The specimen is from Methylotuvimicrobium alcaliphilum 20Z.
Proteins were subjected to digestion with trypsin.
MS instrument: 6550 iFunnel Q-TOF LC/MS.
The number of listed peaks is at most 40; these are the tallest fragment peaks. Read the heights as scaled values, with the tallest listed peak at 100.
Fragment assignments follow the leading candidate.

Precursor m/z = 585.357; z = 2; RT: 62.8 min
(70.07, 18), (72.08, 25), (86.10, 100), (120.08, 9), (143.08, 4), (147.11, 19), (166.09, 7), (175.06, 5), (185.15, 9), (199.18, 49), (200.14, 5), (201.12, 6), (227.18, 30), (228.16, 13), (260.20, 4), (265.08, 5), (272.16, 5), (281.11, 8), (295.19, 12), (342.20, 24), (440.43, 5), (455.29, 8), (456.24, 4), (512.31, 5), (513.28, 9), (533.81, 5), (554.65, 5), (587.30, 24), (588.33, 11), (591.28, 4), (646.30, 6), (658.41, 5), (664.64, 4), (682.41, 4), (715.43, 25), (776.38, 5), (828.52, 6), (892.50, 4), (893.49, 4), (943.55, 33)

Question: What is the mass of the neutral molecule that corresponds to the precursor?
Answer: Taking the proton mass 1.00728 off the m/z and then multiplying by 2 gives 1168.699 Da.

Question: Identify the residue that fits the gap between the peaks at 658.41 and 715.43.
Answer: The observed gap, 57.02, agrees with the residue mass of glycine (G), 57.02.

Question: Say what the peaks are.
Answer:
m/z 260.20: y2 +IK
m/z 658.41: y6
m/z 715.43: y7 +G
m/z 828.52: y8 +L
m/z 943.55: y9 +D
m/z 227.18: b2 +LL
m/z 342.20: b3 +D
m/z 455.29: b4 +L
m/z 512.31: b5 +G
m/z 682.41: b7 +GI
m/z 199.18: a2
m/z 86.10: immonium L/I

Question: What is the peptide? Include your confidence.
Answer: LLDLGGIIDIK
Posterior probability: 99%